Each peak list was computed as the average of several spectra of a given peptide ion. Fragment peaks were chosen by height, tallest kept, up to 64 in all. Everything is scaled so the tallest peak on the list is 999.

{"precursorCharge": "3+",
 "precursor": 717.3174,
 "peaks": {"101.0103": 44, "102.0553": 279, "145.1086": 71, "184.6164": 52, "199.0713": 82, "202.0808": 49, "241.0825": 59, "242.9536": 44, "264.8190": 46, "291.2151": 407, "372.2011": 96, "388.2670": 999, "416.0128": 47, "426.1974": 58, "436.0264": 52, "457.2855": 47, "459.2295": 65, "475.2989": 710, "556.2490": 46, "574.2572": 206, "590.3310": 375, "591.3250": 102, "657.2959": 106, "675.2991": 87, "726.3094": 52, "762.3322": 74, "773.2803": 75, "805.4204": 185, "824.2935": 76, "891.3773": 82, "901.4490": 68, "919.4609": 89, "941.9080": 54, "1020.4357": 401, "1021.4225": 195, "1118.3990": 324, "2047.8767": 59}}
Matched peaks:
* 291.2151 = y1
* 388.2670 = y2
* 475.2989 = y3
* 590.3310 = y4
* 805.4204 = y6
* 919.4609 = y7
* 773.2803 = b6
* 1118.3990 = b9
* 457.2855 = y3-H2O
* 901.4490 = y7-H2O
* 372.2011 = b3-H3PO4
* 459.2295 = b4-H3PO4
* 574.2572 = b5-H3PO4
* 762.3322 = b7-H3PO4
* 891.3773 = b8-H3PO4
* 202.0808 = int. NS
* 102.0553 = imm. E
* 145.1086 = whole tag
* 591.3250 = y4 isotope
Proposed peptide: [+144.1021]-SAS[+79.9663]SDTSEELNSQDSPK[+144.1021]
Match probability: 0.45
Not ruled out: [+144.1021]-S[+79.9663]ASSDTSEELNSQDSPK[+144.1021], 0.35; [+144.1021]-SASS[+79.9663]DTSEELNSQDSPK[+144.1021], 0.20
Protein: Na(+)/H(+) exchange regulatory cofactor NHE-RF1 (Nherf1, P70441)
Taxon: Mus musculus

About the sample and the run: The sample derives from Mus musculus. Tandem mass spectra were obtained by HCD.